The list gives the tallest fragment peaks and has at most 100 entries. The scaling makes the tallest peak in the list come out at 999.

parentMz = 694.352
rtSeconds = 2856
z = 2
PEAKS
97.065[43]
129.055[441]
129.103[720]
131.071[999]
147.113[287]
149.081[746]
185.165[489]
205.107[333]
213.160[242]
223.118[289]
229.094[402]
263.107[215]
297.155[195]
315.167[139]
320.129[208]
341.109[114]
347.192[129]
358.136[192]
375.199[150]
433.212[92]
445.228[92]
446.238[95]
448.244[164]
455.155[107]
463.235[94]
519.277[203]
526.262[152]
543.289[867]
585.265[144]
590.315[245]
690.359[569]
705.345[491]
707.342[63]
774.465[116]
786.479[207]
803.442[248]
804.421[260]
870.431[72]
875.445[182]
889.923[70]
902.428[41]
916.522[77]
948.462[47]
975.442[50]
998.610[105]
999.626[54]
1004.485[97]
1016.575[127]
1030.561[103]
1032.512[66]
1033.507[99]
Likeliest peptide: NNENLIFPANNK
ID confidence: 99%
PTMs: none | Elemental formula: C60H94N18O20 | Monoisotopic mass: 1386.6892 Da | Cleavages seen: 9 of 11 | From protein: Eukaryotic translation initation factor 4 gamma (PF3D7_1312900, C0H5B1) | Stretches of unproven order: none
Interpreted peaks:
147.113  y1+ +K
375.199  y3+ +NN
446.238  y4+ +A
543.289  y5+ +P
690.359  y6+ +F
803.442  y7+ +I
916.522  y8+ +L
1030.561  y9+ +N
229.094  b2+ +NN
358.136  b3+ +E
585.265  b5+ +NL
129.103  y1-H2O+
526.262  y5-NH3+
341.109  b3-NH3+
455.155  b4-NH3+

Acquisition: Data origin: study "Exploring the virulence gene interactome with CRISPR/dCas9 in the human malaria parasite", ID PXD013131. Species of origin: Plasmodium falciparum 3D7. Sample conditions: strain: 3D7. Cleaved with trypsin. Instrument used: Q Exactive HF-X. Fragmentation used: HCD.